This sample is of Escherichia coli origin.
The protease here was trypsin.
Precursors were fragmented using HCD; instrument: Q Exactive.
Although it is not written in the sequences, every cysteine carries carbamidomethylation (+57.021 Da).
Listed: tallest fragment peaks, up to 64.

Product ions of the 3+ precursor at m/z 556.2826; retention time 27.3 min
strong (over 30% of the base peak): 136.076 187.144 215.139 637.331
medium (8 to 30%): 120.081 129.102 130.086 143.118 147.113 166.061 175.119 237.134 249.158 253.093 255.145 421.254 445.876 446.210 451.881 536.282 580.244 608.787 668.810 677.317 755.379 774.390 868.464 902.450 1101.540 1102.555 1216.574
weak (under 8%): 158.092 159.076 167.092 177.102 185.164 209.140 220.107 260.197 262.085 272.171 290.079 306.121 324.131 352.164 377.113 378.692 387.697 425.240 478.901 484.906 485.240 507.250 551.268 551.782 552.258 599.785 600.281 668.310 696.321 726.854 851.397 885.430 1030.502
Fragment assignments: 175.119 -> y1 +R; 421.254 -> y3 +FV; 536.282 -> y4 +D; 774.390 -> y6 +HT; 387.697 -> y6++; 902.450 -> y7 +Q; 1101.540 -> y9 +AQ; 551.268 -> y9++; 1216.574 -> y10 +D; 608.787 -> y10++; 677.317 -> y11++ +H; 451.881 -> y11+++; 726.854 -> y12++ +V; 484.906 -> y12+++; 215.139 -> b2 +TL; 637.331 -> b6; 1030.502 -> b9 +QQH; 158.092 -> y1-NH3; 378.692 -> y6-H2O++; 885.430 -> y7-NH3; 599.785 -> y10-H2O++; 600.281 -> y10-NH3++; 668.310 -> y11-H2O++; 668.810 -> y11-NH3++; 507.250 -> b9-NH3++; 187.144 -> a2; 209.140 -> VH-CO internal; 237.134 -> VH internal; 253.093 -> HD internal; 324.131 -> HDA internal; 352.164 -> VHD internal; 120.081 -> imm(F); 485.240 -> y12+++ isotope
Shortlist:
  TLVHDAQQHTDFVR, probability 99%
Mods: none
Elemental formula: C72H111N23O23
Precursor mass error: +2.2 ppm
Matched intensity: 64%
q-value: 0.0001
From protein: Probable pyridine nucleotide-disulfide oxidoreductase RclA (rclA, P77212)